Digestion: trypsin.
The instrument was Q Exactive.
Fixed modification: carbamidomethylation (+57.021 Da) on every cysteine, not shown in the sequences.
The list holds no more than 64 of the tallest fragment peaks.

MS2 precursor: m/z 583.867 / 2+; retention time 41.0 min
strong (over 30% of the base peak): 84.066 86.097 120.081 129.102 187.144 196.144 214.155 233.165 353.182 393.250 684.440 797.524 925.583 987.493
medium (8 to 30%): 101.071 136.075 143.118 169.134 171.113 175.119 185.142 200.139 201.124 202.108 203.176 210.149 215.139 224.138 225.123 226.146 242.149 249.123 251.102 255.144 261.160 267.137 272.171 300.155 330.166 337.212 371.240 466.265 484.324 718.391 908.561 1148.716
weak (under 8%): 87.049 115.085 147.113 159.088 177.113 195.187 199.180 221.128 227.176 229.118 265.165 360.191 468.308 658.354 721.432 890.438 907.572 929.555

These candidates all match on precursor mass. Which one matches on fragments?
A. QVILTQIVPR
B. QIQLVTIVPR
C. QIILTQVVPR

Option B.

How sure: 99%
Peak labels: 175.12 = y1, 272.17 = y2, 371.24 = y3, 484.32 = y4, 684.44 = y6, 797.52 = y7, 925.58 = y8, 242.15 = b2, 255.14 = y2-NH3, 907.57 = y8-H2O, 908.56 = y8-NH3, 224.14 = b2-H2O, 225.12 = b2-NH3, 353.18 = b3-NH3, 466.27 = b4-NH3, 101.07 = a1, 214.16 = a2, 187.14 = int TI-CO, 201.12 = int VT, 215.14 = int TI, 86.10 = immonium L/I